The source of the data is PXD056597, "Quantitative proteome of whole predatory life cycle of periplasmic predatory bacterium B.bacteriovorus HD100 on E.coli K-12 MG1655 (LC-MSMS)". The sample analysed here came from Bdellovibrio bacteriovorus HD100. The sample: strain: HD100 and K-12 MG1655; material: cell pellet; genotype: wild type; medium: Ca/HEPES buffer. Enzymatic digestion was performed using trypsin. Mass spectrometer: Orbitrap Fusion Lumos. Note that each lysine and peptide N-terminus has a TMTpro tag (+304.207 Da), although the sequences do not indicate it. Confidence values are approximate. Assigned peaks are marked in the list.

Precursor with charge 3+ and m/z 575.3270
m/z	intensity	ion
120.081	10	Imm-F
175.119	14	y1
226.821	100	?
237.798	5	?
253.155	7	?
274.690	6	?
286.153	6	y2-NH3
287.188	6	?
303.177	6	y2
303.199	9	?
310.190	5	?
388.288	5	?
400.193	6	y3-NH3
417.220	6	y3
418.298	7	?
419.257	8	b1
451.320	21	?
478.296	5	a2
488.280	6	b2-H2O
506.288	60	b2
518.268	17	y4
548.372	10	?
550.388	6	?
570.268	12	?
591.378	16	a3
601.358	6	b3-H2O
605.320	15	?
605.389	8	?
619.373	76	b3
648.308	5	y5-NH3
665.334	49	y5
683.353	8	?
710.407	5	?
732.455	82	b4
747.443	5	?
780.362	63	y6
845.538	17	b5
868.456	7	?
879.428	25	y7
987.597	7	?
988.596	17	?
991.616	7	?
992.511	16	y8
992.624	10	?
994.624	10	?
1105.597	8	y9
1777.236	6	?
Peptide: NSILLVDFTNQR (99%)
Monoisotopic mass: 1722.9589 Da; Precursor error: +0.1 ppm; Bonds covered: 11 of 11; Neutral mass: 1722.959 Da; Residues the ladder does not order: none